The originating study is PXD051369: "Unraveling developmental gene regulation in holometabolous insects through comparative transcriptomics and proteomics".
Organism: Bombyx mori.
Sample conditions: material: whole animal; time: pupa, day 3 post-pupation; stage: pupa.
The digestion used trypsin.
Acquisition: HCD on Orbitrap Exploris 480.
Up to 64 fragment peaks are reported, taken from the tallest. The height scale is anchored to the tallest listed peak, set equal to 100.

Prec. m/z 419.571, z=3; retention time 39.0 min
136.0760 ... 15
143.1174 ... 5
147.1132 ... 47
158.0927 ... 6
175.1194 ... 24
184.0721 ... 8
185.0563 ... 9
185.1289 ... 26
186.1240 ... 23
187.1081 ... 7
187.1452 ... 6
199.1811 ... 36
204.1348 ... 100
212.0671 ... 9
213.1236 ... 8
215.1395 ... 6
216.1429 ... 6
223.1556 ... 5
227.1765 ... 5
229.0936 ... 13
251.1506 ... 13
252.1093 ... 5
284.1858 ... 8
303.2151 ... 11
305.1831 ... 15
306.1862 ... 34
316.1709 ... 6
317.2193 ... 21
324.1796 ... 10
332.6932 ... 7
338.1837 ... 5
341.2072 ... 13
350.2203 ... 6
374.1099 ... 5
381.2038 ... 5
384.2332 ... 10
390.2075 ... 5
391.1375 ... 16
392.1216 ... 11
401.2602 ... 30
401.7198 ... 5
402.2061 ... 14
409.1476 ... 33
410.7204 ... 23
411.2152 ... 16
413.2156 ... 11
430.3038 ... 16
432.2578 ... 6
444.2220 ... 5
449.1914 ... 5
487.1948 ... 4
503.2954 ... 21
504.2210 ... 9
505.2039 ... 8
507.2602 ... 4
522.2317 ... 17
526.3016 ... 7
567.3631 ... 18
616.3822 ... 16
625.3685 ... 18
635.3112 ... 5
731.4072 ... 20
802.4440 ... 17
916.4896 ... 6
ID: LINNADIAEKR - 99%
Matched intensity: 21%; Neutral mass: 1255.691 Da
Marked peaks:
136.0760 ... 15 ?
143.1174 ... 5 ?
147.1132 ... 47 ?
158.0927 ... 6 y1-NH3
175.1194 ... 24 y1
184.0721 ... 8 ?
185.0563 ... 9 ?
185.1289 ... 26 ?
186.1240 ... 23 ?
187.1081 ... 7 ?
187.1452 ... 6 ?
199.1811 ... 36 a2
204.1348 ... 100 ?
212.0671 ... 9 ?
213.1236 ... 8 ?
215.1395 ... 6 ?
216.1429 ... 6 ?
223.1556 ... 5 ?
227.1765 ... 5 b2
229.0936 ... 13 ?
251.1506 ... 13 ?
252.1093 ... 5 ?
284.1858 ... 8 ?
303.2151 ... 11 y2
305.1831 ... 15 ?
306.1862 ... 34 ?
316.1709 ... 6 ?
317.2193 ... 21 ?
324.1796 ... 10 ?
332.6932 ... 7 ?
338.1837 ... 5 ?
341.2072 ... 13 ?
350.2203 ... 6 ?
374.1099 ... 5 ?
381.2038 ... 5 ?
384.2332 ... 10 ?
390.2075 ... 5 ?
391.1375 ... 16 ?
392.1216 ... 11 ?
401.2602 ... 30 ?
401.7198 ... 5 ?
402.2061 ... 14 ?
409.1476 ... 33 ?
410.7204 ... 23 ?
411.2152 ... 16 ?
413.2156 ... 11 internal-INNA
430.3038 ... 16 ?
432.2578 ... 6 y3
444.2220 ... 5 ?
449.1914 ... 5 ?
487.1948 ... 4 ?
503.2954 ... 21 y4
504.2210 ... 9 ?
505.2039 ... 8 ?
507.2602 ... 4 y9-NH3^2
522.2317 ... 17 ?
526.3016 ... 7 b5
567.3631 ... 18 ?
616.3822 ... 16 y5
625.3685 ... 18 ?
635.3112 ... 5 ?
731.4072 ... 20 y6
802.4440 ... 17 y7
916.4896 ... 6 y8